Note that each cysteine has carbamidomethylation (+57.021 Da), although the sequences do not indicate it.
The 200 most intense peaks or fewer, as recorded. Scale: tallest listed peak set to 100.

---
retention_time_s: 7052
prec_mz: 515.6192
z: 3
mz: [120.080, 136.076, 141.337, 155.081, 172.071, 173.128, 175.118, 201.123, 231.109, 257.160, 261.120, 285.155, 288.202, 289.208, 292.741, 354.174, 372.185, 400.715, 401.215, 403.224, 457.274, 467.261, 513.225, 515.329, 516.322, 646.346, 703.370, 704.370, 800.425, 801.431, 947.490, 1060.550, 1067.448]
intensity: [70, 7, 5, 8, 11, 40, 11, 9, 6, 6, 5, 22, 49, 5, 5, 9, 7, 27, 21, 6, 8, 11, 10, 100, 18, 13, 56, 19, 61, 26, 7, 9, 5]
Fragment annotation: 120.080 imm. F, 800.425 y8, 703.370 y7, 288.202 y2, 173.128 a2, 400.715 y8^2+, 801.431 y8 iso1, 285.155 int(ING), 401.215 y8^2+ iso1, 704.370 y7 iso1, 646.346 y6, 175.118 y1, 172.071 int(NG), 467.261 b5-H2O, 513.225 int(PGGSVD), 201.123 b2, 354.174 b4-H2O, 155.081 int(PG), 372.185 b4, 947.490 y9, 403.224 y3, 289.208 y2 iso1
Matches:
1) SINGILFPGGSVDLR: 99%
Formula: C69H113N19O21 | Monoisotopic mass: 1543.8358 Da | Mass error: -0.0 ppm | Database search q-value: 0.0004 | Species: Homo sapiens | Measured neutral mass: 1543.836 Da | Order not fixed by the main ion series: S1-I2, N3-G4, G10-V12

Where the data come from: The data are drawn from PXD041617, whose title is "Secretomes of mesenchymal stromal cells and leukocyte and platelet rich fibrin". Sample: Homo sapiens. Protein cleavage by trypsin. Instrument = LTQ Orbitrap Elite; fragmentation = HCD.